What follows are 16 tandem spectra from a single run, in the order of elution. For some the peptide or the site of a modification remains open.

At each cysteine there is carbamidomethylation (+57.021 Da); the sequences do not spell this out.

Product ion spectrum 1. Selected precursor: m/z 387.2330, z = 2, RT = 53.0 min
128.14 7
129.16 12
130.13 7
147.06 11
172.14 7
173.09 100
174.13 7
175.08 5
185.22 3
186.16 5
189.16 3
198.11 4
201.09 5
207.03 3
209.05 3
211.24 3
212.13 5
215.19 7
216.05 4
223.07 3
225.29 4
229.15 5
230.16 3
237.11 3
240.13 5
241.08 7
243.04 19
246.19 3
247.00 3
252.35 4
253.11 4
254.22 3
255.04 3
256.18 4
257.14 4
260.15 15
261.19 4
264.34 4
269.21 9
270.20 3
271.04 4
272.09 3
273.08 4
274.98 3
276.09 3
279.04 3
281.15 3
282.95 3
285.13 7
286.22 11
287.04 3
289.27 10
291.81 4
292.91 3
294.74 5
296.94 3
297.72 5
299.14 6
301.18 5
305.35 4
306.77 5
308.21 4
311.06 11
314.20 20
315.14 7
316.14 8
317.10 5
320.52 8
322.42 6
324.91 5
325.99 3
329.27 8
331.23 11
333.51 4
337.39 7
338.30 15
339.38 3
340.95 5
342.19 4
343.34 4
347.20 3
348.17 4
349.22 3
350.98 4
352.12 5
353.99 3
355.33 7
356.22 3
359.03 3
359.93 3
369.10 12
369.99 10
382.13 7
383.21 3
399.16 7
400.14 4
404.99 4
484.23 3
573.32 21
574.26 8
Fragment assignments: 129.16 y1-H2O, 147.06 y1, 173.09 a2, 201.09 b2, 240.13 b3-H2O, 260.15 y2, 314.20 y3-NH3, 331.23 y3, 573.32 y7, 574.26 y7 isotope
Candidate sequences:
- SLGGGAALK 50%
Precursor neutral mass: 772.451 Da

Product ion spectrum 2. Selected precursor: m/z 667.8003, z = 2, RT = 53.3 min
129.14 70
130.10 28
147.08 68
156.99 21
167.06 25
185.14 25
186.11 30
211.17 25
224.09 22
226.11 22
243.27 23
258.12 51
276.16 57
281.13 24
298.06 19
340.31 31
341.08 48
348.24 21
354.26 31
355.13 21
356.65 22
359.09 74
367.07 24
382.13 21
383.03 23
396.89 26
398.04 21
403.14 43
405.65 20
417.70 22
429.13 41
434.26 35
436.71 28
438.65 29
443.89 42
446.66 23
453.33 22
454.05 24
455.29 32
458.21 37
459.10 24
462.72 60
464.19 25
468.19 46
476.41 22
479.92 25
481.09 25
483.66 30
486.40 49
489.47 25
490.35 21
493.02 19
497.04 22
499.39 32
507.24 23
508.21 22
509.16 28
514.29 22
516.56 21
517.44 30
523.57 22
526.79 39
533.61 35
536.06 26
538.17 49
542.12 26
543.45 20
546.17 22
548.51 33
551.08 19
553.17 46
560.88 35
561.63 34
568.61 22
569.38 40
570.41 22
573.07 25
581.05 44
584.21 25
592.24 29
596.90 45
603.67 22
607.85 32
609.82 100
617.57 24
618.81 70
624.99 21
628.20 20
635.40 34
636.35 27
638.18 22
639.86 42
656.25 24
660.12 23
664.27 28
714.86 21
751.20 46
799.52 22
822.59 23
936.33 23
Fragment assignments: 129.14 y1-H2O, 147.08 y1, 156.99 a2, 167.06 b2-H2O, 185.14 b2, 276.16 y2, 486.40 y4, 581.05 b5, 618.81 prec-H3PO4 2+, 656.25 y6-H3PO4, 664.27 b6-H2O, 751.20 b7-H3PO4
Candidate sequences:
- PSVCHTS[Phospho]PIEK 75%
- PSVCHT[Phospho]SPIEK 15%
Taxon: Saccharomyces cerevisiae | Precursor neutral mass: 1333.586 Da

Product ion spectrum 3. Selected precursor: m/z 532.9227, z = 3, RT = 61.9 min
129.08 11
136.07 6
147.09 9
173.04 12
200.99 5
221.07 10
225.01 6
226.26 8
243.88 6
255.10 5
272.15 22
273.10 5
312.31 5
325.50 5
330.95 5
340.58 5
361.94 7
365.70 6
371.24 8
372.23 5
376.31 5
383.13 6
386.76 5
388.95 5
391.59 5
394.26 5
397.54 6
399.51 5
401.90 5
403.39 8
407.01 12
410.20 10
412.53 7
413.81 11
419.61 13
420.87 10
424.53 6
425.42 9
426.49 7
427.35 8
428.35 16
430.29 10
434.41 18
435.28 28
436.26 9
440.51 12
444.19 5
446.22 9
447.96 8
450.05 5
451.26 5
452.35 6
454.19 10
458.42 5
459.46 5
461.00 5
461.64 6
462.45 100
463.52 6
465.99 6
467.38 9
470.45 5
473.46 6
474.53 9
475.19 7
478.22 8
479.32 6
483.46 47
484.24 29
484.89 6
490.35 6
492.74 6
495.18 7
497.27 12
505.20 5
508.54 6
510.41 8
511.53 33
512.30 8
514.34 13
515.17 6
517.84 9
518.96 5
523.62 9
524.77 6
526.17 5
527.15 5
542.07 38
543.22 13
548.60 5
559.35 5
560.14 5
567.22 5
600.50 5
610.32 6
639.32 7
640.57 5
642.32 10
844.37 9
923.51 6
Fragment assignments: no assignments
Candidate sequences: not identified
Precursor neutral mass: 1595.746 Da

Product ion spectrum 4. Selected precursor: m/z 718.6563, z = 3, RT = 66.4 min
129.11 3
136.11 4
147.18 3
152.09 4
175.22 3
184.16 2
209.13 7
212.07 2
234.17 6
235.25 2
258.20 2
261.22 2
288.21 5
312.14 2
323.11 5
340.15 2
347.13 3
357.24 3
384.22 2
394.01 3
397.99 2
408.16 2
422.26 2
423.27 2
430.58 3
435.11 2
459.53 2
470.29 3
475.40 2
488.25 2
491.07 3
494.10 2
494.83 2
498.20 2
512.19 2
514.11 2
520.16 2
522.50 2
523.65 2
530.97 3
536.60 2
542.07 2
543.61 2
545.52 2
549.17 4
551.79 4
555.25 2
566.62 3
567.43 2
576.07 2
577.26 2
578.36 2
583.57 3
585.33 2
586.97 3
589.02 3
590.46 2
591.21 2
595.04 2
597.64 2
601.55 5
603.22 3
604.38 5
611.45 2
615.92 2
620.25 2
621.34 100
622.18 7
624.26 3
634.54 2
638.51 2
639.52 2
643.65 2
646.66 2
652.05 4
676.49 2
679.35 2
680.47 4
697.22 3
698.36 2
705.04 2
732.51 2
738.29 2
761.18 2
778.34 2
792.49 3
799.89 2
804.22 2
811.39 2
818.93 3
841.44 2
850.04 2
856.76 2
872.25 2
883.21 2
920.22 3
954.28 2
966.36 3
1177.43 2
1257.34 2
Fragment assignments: no assignments
Candidate sequences: no confident match
Precursor neutral mass: 2152.947 Da

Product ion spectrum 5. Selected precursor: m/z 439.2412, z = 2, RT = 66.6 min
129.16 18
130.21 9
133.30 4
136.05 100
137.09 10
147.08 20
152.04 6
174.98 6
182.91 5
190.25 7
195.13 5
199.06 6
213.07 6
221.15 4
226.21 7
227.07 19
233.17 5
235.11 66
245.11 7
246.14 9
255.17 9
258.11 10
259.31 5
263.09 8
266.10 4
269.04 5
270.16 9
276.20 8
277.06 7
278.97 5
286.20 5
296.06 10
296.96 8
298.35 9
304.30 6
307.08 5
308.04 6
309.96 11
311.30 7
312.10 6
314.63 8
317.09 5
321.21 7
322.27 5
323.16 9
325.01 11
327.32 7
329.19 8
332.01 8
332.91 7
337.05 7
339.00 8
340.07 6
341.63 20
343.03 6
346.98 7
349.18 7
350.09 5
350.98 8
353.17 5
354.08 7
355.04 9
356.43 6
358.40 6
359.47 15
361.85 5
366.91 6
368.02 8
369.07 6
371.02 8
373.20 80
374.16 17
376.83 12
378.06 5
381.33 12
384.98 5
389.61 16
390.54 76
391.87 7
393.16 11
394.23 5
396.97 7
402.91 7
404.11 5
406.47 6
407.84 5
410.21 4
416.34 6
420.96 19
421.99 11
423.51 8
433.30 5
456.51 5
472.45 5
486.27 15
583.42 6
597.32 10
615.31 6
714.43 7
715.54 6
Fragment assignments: 129.16 y1-H2O, 147.08 y1, 235.11 a2, 245.11 b2-H2O, 258.11 y2-H2O, 263.09 b2, 276.20 y2, 373.20 y3, 486.27 y4, 597.32 y5-H2O, 615.31 y5, 714.43 y6
Candidate sequences:
- YVELPEK 90%
PTMs: none | Monoisotopic mass: 876.4593 Da | Share of listed intensity explained: 24% | Taxon: Saccharomyces cerevisiae | Precursor neutral mass: 876.468 Da | Stretches of unproven order: none

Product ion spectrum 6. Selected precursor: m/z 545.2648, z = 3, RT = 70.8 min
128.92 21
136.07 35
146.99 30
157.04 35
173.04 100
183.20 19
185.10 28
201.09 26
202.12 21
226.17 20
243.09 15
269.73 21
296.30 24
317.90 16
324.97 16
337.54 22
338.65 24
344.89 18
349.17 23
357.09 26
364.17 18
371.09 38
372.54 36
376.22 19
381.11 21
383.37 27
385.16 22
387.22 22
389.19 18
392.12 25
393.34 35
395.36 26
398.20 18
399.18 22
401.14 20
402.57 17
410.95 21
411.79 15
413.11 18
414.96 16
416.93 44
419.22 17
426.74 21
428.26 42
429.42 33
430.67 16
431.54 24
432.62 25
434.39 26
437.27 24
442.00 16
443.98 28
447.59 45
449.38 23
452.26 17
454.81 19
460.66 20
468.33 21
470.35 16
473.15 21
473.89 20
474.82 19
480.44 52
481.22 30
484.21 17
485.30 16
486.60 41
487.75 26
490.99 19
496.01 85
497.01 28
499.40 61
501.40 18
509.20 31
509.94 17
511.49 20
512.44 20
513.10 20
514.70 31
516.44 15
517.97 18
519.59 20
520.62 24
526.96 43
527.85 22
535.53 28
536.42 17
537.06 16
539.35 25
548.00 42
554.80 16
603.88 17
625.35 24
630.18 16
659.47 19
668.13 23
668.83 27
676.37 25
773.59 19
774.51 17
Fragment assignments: 146.99 y1, 173.04 a2, 201.09 b2, 385.16 b4, 676.37 y5
Candidate sequences:
- SISPLSM[Oxidation]EPHS[Phospho]PKK 30%
Precursor neutral mass: 1632.773 Da

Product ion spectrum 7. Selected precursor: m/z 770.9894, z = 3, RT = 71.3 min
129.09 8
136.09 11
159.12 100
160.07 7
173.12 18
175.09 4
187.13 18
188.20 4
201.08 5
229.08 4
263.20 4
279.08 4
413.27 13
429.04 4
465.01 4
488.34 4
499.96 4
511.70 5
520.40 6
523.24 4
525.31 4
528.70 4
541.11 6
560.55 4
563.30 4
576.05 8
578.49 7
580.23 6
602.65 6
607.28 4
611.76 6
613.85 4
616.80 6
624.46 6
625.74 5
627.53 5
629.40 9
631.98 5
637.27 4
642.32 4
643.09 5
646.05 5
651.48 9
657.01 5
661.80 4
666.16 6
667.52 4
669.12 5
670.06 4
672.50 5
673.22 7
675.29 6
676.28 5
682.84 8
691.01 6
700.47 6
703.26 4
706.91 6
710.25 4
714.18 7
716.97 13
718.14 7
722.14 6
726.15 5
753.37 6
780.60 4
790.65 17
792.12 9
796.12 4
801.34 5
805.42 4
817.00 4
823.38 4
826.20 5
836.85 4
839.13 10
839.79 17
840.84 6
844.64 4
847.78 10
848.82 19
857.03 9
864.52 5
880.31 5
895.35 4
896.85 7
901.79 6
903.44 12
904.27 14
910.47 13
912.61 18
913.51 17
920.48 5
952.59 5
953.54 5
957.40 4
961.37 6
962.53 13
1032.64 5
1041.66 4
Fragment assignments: no assignments
Candidate sequences: not identified
Precursor neutral mass: 2309.946 Da

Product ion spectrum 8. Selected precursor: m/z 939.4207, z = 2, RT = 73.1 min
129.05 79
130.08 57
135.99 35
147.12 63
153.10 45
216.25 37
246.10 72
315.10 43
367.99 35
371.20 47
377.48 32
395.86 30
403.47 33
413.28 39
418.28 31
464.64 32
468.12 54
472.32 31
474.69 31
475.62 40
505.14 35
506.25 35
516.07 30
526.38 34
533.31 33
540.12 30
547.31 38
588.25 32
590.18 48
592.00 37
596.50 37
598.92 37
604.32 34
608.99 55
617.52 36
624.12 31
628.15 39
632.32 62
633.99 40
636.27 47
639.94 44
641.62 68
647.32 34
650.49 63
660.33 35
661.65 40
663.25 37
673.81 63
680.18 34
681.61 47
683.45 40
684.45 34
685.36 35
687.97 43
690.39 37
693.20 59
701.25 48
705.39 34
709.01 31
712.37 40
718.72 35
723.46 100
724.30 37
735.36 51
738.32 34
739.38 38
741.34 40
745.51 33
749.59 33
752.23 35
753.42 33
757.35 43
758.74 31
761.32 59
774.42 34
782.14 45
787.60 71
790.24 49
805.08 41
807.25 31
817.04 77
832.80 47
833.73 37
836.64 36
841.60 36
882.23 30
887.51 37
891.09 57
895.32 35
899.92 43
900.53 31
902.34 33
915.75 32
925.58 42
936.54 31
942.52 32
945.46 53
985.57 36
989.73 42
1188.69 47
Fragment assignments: 135.99 Y immonium, 147.12 y1, 216.25 b2, 246.10 y2, 315.10 b3, 418.28 y4, 533.31 y5, 945.46 y9-H3PO4
Candidate sequences:
- KSVNYNELS[Phospho]DDDTAVK 65%
Precursor neutral mass: 1876.827 Da

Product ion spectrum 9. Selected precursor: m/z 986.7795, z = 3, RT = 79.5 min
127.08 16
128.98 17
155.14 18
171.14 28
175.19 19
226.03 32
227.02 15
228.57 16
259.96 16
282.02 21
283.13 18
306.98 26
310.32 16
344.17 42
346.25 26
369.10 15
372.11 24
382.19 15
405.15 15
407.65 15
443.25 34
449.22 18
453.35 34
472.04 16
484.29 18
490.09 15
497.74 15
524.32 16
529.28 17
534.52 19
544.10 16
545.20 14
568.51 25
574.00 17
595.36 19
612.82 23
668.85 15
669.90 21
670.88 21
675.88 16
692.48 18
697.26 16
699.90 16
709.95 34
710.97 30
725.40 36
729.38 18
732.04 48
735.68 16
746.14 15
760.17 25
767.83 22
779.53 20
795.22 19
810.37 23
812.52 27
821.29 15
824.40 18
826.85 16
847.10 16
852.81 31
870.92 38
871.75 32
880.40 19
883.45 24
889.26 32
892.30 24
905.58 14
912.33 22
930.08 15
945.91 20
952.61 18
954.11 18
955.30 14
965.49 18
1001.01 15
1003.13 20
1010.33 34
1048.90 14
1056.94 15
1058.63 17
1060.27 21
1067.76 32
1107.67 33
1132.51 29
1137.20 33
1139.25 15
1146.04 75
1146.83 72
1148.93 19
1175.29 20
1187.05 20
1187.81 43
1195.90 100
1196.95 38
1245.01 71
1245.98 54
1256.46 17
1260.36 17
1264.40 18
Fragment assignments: no assignments
Candidate sequences: no peptide assigned
Precursor neutral mass: 2957.317 Da

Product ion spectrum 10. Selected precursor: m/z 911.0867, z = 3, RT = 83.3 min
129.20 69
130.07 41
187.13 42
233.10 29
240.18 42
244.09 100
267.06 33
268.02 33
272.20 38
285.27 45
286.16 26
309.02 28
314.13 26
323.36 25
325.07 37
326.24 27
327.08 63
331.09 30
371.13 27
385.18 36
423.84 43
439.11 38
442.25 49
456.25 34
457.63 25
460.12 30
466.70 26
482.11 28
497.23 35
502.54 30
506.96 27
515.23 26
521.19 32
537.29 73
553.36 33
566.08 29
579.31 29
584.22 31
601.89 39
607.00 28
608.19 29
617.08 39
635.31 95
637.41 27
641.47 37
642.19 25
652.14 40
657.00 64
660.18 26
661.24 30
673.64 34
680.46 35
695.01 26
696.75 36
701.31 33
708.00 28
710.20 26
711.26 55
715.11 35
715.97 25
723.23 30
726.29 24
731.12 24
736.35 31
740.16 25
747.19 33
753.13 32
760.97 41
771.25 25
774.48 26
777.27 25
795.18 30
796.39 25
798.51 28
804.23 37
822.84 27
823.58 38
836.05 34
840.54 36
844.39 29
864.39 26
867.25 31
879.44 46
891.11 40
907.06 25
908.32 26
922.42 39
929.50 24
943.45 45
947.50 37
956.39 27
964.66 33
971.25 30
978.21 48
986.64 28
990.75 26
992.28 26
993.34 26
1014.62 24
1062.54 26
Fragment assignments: no assignments
Candidate sequences: unidentified
Precursor neutral mass: 2730.238 Da

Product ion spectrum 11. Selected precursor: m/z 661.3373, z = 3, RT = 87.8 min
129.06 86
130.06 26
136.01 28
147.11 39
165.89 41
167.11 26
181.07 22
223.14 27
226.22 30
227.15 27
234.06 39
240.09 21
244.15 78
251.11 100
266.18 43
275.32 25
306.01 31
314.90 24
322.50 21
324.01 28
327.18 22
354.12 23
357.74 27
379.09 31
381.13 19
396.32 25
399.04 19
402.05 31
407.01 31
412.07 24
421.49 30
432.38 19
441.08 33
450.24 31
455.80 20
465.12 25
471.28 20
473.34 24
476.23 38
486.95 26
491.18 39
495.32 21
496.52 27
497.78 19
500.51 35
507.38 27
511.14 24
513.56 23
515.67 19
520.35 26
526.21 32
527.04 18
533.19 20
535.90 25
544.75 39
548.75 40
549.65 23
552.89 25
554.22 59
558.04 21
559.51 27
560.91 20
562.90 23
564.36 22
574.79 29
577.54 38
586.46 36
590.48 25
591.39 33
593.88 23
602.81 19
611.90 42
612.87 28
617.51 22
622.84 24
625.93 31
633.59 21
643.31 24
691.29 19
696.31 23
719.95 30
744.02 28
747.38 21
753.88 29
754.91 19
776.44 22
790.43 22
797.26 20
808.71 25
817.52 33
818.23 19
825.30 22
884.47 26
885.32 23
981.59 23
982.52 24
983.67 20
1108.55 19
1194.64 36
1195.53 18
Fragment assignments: 129.06 y1-H2O, 147.11 y1, 223.14 a2, 226.22 y2-H2O, 244.15 y2, 251.11 b2, 275.32 y5 2+, 379.09 b3, 476.23 b4, 491.18 y9 2+, 544.75 b11-H3PO4 2+, 554.22 y11-H3PO4 2+, 574.79 y10 2+, 696.31 y6, 747.38 b15-H3PO4 2+, 797.26 y7, 817.52 y16-H3PO4 2+ or b8-NH3, 884.47 y8
Candidate sequences:
- IHKPTISGS[Phospho]PSTFGTFPK 85%
- IHKPTIS[Phospho]GSPSTFGTFPK 5%
- IHKPT[Phospho]ISGSPSTFGTFPK 5%
PTMs: phosphorylation on S9 | Monoisotopic mass: 1980.9710 Da | Share of listed intensity explained: 26% | Taxon: Saccharomyces cerevisiae | Precursor neutral mass: 1980.990 Da | Stretches of unproven order: I1-H2, T5-G8, G14-F16

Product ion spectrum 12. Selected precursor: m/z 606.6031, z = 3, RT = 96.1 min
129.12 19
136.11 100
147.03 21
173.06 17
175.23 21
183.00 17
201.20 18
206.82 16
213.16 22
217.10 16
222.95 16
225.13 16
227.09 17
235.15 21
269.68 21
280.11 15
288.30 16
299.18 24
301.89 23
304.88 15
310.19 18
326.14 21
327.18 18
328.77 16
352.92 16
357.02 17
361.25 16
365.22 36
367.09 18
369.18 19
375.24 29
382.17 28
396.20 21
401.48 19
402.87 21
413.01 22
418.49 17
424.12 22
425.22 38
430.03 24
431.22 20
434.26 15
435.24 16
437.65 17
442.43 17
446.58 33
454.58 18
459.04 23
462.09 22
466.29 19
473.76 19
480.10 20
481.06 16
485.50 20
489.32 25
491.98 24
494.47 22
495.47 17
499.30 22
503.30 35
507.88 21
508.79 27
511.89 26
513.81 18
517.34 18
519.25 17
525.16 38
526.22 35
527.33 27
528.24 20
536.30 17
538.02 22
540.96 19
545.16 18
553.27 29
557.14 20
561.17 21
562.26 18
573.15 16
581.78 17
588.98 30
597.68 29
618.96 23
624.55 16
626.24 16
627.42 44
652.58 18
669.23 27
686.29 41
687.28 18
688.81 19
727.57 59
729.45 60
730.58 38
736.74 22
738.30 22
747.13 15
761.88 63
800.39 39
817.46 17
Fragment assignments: no assignments
Candidate sequences: unknown
Precursor neutral mass: 1816.787 Da

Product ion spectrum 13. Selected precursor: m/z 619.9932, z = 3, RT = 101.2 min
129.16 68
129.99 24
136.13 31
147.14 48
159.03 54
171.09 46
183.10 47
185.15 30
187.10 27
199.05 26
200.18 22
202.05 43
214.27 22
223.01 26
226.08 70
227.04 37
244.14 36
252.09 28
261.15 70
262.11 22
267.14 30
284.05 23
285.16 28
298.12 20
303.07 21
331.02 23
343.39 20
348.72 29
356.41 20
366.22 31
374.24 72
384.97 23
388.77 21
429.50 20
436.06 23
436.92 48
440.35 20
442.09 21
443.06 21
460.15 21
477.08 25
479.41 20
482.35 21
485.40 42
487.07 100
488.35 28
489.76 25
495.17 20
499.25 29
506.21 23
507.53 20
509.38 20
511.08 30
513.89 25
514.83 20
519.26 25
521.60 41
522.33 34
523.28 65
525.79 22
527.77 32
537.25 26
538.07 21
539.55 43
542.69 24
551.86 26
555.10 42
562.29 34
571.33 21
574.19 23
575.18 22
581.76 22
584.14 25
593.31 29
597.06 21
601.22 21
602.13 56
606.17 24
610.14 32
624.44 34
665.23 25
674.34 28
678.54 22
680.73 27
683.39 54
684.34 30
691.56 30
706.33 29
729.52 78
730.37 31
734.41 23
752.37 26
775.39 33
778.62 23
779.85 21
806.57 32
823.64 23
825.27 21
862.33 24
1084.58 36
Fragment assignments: 147.14 y1, 202.05 b2, 244.14 y4 2+ or y2-NH3, 261.15 y2, 303.07 b3, 374.24 y3, 539.55 b11-H3PO4 2+, 624.44 y12-H3PO4 2+, 683.39 y6, 684.34 y6 isotope, 752.37 y7-H3PO4, 778.62 y14 2+, 823.64 y16-H3PO4 2+
Candidate sequences:
- NSTPLSSHLAS[Phospho]PVILNK 98%
PTMs: phosphorylation on S11 | Monoisotopic mass: 1856.9397 Da | Share of listed intensity explained: 17% | Taxon: Saccharomyces cerevisiae | Precursor neutral mass: 1856.958 Da | Stretches of unproven order: N1-S2, P4-S11, P12-I14

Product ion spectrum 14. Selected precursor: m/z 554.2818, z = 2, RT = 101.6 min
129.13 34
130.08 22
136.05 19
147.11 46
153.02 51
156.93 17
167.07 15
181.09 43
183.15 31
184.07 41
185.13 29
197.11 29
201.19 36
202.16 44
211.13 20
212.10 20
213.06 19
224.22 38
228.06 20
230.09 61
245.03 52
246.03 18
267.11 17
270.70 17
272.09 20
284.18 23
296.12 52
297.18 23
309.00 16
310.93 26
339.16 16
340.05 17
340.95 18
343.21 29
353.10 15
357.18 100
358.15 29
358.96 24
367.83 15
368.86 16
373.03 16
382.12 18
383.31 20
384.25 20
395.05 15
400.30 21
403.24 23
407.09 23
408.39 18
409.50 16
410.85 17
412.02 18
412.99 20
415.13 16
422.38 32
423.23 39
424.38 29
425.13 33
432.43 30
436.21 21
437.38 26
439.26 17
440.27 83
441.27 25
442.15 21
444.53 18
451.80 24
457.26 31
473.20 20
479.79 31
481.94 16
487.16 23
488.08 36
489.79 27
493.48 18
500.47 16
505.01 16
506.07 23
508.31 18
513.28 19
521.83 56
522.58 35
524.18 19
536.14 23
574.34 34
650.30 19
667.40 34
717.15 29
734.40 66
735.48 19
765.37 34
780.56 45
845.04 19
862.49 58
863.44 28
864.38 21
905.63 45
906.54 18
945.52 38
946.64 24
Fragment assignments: 129.13 y1-H2O, 147.11 y1, 202.16 a2, 212.10 b2-H2O, 230.09 b2, 339.16 y3-H2O, 343.21 b3, 357.18 y3, 358.15 y3 isotope, 383.31 y6 2+, 439.26 b4-H2O, 457.26 b4, 667.40 y6-H3PO4, 765.37 y6, 780.56 y7-H3PO4
Candidate sequences:
- NDLNLT[Phospho]PLK 60%
Precursor neutral mass: 1106.549 Da

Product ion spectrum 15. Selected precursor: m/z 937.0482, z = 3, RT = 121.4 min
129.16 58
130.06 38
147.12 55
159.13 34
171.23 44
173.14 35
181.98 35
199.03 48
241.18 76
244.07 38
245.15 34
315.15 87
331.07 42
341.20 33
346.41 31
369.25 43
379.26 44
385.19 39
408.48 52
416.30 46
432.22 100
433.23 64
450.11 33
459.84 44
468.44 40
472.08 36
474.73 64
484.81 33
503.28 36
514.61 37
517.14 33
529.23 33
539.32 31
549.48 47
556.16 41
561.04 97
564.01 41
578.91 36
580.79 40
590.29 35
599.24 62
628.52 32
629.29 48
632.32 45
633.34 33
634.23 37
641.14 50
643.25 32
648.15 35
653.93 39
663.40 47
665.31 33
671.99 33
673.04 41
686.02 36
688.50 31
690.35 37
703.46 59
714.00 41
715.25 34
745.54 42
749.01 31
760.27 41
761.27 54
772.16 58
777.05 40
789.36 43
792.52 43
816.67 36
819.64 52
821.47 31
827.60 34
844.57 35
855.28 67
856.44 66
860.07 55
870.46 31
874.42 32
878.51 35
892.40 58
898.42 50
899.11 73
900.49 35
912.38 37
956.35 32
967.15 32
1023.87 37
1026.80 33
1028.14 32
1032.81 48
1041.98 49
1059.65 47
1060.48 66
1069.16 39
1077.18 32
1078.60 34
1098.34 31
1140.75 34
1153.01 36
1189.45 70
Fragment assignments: no assignments
Candidate sequences: none found
Precursor neutral mass: 2808.123 Da

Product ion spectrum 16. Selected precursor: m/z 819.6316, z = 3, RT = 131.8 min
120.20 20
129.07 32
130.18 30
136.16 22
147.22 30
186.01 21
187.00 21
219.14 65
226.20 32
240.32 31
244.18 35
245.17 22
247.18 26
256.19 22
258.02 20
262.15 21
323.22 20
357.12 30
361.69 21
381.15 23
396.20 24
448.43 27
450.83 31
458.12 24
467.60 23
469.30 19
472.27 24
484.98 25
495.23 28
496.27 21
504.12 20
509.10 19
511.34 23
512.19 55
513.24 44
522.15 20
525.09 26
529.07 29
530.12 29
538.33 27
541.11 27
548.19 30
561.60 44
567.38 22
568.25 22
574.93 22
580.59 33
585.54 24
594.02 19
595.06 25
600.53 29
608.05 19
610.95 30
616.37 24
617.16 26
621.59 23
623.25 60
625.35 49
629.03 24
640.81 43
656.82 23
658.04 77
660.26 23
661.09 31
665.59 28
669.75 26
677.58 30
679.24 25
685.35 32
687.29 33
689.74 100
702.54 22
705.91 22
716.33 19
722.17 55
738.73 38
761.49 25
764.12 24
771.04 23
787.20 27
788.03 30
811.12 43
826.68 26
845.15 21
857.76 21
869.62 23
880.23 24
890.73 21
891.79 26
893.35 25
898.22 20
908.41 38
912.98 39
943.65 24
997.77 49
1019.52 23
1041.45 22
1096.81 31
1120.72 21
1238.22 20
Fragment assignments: no assignments
Candidate sequences: unassigned
Precursor neutral mass: 2455.873 Da

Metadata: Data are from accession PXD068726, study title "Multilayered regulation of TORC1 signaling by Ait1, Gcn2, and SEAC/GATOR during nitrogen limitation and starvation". This sample is of Saccharomyces cerevisiae origin. The study examines how the TORC1 regulators Ait1, Gcn2 and SEAC/GATOR tune TORC1 signalling in budding yeast as cells shift from glutamine to proline medium and then to complete nitrogen starvation. Phosphoproteomics, with total protein measured from the enrichment flow-through, is compared across mutant strains and nitrogen conditions. Proteins reduced/alkylated (TCEP, iodoacetamide), digested with LysC then trypsin, C18 desalted, phosphopeptides enriched with Ti(IV)-IMAC (flow-through kept for total protein); label-free LC-MS/MS on Orbitrap Fusion Lumos. Proteins were cut into peptides with trypsin. Instrument | Orbitrap Fusion Lumos. Fragment m/z values are accurate only to about 0.5.